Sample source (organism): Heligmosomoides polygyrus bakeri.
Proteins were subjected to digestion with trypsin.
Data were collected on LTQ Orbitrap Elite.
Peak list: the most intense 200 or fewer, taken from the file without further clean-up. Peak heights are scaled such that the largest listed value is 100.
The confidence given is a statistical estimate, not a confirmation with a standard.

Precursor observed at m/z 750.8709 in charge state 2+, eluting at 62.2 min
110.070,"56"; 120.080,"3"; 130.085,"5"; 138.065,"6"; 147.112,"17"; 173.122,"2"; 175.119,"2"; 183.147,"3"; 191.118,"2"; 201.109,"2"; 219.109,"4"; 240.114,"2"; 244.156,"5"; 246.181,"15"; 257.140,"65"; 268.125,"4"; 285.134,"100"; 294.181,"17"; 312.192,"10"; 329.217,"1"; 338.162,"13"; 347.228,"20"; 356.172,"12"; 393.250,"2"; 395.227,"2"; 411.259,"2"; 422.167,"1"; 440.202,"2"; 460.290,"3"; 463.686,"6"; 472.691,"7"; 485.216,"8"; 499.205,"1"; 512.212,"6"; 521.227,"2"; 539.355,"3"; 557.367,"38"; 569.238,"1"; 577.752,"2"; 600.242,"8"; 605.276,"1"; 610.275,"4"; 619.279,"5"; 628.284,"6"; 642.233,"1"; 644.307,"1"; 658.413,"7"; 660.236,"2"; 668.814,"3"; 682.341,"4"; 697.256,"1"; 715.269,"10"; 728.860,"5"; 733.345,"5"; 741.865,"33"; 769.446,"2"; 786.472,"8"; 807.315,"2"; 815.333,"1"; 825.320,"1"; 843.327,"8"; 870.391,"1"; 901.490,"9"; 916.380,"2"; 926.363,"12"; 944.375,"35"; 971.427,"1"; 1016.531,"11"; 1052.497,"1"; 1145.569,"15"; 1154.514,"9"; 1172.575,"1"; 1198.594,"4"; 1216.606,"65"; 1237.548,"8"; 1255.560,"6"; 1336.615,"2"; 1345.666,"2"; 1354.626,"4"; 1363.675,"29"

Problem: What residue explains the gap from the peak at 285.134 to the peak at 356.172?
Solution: The distance between the peaks is 71.038, which fits the residue mass of alanine (A), 71.037.

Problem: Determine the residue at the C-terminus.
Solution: Lysine (K).

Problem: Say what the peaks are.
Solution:
147.112: y1 +K
246.181: y2 +V
347.228: y3 +T
557.367: y5 +PL
658.413: y6 +T
786.472: y7 +Q
1016.531: y9 +DD
1145.569: y10 +E
1216.606: y11 +A
1363.675: y12 +F
682.341: y12++
285.134: b2 +HF
356.172: b3 +A
485.216: b4 +E
600.242: b5 +D
715.269: b6 +D
843.327: b7 +Q
422.167: b7++
944.375: b8 +T
472.691: b8++
1154.514: b10 +PL
1255.560: b11 +T
628.284: b11++
1354.626: b12 +V
130.085: y1-NH3
329.217: y3-H2O
539.355: y5-H2O
769.446: y7-NH3
1198.594: y11-H2O
1345.666: y12-H2O
338.162: b3-H2O
697.256: b6-H2O
825.320: b7-H2O
926.363: b8-H2O
463.686: b8-H2O++
512.212: b9-H2O++
1237.548: b11-H2O
619.279: b11-H2O++
1336.615: b12-H2O
668.814: b12-H2O++
257.140: a2
815.333: a7
916.380: a8
741.865: prec-H2O++
294.181: internal-TPL-H2O
312.192: internal-TPL
411.259: internal-PLTV
110.070: H immonium
120.080: F immonium

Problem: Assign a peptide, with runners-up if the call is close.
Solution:
1) HFAEDDQTPLTVK [99%]

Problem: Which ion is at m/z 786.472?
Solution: m/z: 786.472 | Ion: y7 | Description: the last 7 residues (QTPLTVK), charge 1+